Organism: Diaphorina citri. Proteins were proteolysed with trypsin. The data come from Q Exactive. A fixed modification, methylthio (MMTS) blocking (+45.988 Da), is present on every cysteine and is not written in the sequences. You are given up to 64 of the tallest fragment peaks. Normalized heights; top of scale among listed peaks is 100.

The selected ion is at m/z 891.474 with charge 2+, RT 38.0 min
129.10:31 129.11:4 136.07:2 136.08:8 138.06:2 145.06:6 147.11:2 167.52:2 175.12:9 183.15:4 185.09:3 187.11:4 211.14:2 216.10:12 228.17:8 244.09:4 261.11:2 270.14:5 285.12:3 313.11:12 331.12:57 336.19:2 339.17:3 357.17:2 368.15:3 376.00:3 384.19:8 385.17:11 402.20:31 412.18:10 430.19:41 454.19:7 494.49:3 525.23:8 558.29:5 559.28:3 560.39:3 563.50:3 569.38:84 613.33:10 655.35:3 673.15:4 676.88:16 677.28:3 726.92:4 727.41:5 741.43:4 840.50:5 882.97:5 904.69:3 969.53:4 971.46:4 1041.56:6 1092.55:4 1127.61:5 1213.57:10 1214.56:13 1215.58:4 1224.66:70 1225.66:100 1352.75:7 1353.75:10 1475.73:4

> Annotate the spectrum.
- 175.12: y1
- 569.38: y5
- 741.43: y7
- 840.50: y8
- 969.53: y9
- 1127.61: y11
- 1224.66: y12
- 1352.75: y13
- 676.88: y13²⁺
- 145.06: b2
- 216.10: b3
- 331.12: b4
- 430.19: b5
- 558.29: b6
- 1213.57: b13
- 313.11: b4-H2O
- 412.18: b5-H2O
- 402.20: a5
- 183.15: internal PL-CO
- 185.09: internal PS
- 211.14: internal PL
- 228.17: internal VK
- 244.09: internal GAD
- 357.17: internal AEVG
- 385.17: internal PSAE
- 1225.66: y12+i
- 1353.75: y13+i

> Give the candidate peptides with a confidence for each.
SGADVKPSAEVGDPLALR
Match probability: 0.99
Other possibilities: none

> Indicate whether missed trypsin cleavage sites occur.
No, none.

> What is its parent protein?
Uncharacterized protein LOC103523349 (LOC103523349, A0A1S3DS45), residues 123 to 140.

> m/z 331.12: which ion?
The identity of the m/z 331.12 peak is b4: the first 4 residues (SGAD), charge 1+.

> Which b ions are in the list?
b2, b3, b4, b5, b6 and b13.